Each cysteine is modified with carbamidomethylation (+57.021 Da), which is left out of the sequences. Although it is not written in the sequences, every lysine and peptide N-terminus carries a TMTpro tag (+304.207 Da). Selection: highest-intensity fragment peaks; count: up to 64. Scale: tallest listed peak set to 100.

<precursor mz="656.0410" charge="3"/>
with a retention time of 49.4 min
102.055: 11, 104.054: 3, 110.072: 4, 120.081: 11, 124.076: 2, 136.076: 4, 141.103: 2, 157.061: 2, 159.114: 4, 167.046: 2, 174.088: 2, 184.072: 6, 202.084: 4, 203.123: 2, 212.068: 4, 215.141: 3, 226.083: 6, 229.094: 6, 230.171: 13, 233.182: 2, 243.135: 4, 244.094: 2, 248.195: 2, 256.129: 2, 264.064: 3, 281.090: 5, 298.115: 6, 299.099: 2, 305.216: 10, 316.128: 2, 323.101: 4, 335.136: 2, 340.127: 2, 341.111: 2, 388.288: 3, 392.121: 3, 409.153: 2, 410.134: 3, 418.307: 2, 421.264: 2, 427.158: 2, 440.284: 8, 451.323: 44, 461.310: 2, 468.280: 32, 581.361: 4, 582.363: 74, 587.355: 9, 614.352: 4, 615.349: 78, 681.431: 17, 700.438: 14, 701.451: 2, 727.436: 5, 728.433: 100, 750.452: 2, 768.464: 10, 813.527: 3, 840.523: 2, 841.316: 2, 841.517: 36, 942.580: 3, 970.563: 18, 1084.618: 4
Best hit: YFLLENNSVMK (99%)
Modifications: only the fixed ones | Calculated mass: 1965.0891 Da | Cleavages seen: 9 of 10 | Source protein: Inactive dipeptidyl peptidase 10 (Dpp10, Q6NXK7) | Organism: Mus musculus | Precursor neutral mass: 1965.101 Da | Order not fixed by the main ion series: none
What each peak is: 102.055: E immonium, 104.054: M immonium, 120.081: F immonium, 136.076: Y immonium, 174.088: NS-CO internal, 184.072: NS-H2O internal, 202.084: NS internal, 215.141: LE-CO internal, 226.083: EN-H2O internal, 229.094: NN internal, 243.135: LE internal, 244.094: EN internal, 298.115: NNS-H2O internal, 305.216: cleaved tag, 316.128: NNS internal, 440.284: a1, 451.323: y1, 468.280: b1, 582.363: y2, 587.355: a2, 615.349: b2, 681.431: y3, 700.438: a3, 728.433: b3, 750.452: y4-H2O, 768.464: y4, 813.527: a4, 841.517: b4, 970.563: b5

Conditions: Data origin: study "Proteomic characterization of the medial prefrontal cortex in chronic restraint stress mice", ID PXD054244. The sample material stems from Mus musculus. Experimental condition: material: medial prefrontal cortex. The digestion used trypsin. The mass spectrometer used for acquisition was Orbitrap Fusion Lumos.